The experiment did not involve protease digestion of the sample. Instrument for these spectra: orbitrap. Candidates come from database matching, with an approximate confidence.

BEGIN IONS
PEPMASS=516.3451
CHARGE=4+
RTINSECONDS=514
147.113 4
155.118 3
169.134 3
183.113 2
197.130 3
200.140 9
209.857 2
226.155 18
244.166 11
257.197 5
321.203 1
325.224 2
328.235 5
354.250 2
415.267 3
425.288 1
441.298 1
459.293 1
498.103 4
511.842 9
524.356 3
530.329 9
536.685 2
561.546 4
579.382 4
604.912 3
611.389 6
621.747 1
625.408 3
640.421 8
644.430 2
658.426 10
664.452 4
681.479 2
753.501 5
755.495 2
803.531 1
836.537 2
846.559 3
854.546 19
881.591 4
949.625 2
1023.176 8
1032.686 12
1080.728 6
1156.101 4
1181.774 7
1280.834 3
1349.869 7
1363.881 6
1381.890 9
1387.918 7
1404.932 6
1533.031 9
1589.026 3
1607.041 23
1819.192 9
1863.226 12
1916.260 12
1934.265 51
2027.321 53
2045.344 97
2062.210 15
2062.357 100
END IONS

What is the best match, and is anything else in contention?
KAKKPKTVKAKPVKASKPK [0.99]

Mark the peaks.
147.113 y1
244.166 y2
459.293 y4
530.329 y5
658.426 y6
854.546 y8
1181.774 y11
1280.834 y12
1381.890 y13
755.495 y14++
1607.041 y15
1863.226 y17
621.747 y17+++
1934.265 y18
200.140 b2
328.235 b3
681.479 b6
881.591 b8
441.298 b8++
1080.728 b10
604.912 b11++
1404.932 b13
1533.031 b14
1819.192 b17
1916.260 b18
226.155 y2-H2O
354.250 y3-H2O
321.203 y6-NH3++
836.537 y8-H2O
1363.881 y13-H2O
1589.026 y15-H2O
183.113 b2-NH3
664.452 b6-NH3
644.430 b12-H2O++
1387.918 b13-NH3
949.625 b18-H2O++
511.842 p-H2O++++
2062.357 p
169.134 int PV-CO
197.130 int PV
257.197 int KK
325.224 int KPV
415.267 int KASK
425.288 int AKKP
611.389 int PVKASK
625.408 int PKTVKA

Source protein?
Histone H1.0 (H1-0, P07305), residues 156 to 174.

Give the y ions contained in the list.
y1, y2, y4, y5, y6, y8, y11, y12, y13, y14, y15, y17 and y18.

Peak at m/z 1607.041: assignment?
m/z 1607.041 is assigned as y15, that is, the last 15 residues (PKTVKAKPVKASKPK), charge 1+.